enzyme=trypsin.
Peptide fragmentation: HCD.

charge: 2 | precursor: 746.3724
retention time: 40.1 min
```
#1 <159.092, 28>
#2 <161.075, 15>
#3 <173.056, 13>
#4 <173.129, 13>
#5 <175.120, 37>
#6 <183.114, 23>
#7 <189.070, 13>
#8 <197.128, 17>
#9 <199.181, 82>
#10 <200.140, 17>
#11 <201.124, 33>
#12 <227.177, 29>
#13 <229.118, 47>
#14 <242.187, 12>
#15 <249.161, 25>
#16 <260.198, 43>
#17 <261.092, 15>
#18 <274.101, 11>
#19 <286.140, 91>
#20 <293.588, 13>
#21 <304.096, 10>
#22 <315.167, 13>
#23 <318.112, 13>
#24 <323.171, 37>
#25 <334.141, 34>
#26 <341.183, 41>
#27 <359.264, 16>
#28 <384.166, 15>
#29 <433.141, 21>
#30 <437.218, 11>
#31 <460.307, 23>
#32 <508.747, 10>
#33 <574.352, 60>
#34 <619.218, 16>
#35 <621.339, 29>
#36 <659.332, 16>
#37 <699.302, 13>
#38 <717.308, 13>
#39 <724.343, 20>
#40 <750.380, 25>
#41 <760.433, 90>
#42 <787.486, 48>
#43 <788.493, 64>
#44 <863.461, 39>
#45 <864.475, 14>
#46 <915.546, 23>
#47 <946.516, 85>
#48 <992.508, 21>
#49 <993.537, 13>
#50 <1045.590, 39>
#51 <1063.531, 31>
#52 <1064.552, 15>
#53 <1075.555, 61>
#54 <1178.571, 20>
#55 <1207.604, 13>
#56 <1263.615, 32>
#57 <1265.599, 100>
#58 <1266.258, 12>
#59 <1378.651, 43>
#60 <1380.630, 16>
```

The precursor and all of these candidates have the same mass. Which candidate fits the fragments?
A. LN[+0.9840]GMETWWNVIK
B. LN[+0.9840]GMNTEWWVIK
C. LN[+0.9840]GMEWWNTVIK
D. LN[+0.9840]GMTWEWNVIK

It's C: LN[+0.9840]GMEWWNTVIK.

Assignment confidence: 0.99
Fragment matches: immonium W = 159.092, a_2 = 201.124, b_2 = 229.118, y_2-18 = 242.187, y_2 = 260.198, b_3 = 286.140, internal-N[+0.9840]GM = 304.096, internal-NTV = 315.167, internal-GME = 318.112, y_3 = 359.264, internal-N[+0.9840]GME = 433.141, y_4 = 460.307, y_5 = 574.352, y_6 = 760.433, y_7 = 946.516, y_8 = 1075.555, y_10 = 1263.615, y_11 = 1378.651